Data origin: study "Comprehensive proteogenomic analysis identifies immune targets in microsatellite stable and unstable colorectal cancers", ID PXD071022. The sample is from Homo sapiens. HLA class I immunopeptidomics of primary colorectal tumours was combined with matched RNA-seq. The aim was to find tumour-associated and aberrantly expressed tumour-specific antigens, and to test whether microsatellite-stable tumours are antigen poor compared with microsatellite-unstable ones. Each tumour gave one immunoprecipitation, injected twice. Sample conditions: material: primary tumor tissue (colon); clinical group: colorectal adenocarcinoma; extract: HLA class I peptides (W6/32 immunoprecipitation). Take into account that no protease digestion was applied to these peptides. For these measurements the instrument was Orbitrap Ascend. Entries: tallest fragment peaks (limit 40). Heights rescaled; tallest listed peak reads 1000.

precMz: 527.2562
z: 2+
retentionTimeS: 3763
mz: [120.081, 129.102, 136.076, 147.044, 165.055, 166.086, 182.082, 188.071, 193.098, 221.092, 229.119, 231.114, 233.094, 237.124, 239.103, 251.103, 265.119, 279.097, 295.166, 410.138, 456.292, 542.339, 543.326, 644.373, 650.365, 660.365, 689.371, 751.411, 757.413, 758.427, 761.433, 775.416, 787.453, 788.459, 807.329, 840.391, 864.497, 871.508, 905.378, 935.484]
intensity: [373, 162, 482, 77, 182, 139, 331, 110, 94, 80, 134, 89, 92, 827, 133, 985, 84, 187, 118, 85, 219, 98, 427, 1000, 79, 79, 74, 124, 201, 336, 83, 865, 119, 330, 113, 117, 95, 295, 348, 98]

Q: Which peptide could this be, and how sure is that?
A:
1. DYMTSPARL | 99%

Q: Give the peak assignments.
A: y4+ at 456.292, y5+ at 543.326, y6+ at 644.373, y7+ at 775.416, b2+ at 279.097, b3+ at 410.138, b8-NH3+ at 905.378, a2+ at 251.103, MT internal at 233.094, imm. Y at 136.076

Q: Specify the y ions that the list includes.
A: y4, y5, y6 and y7.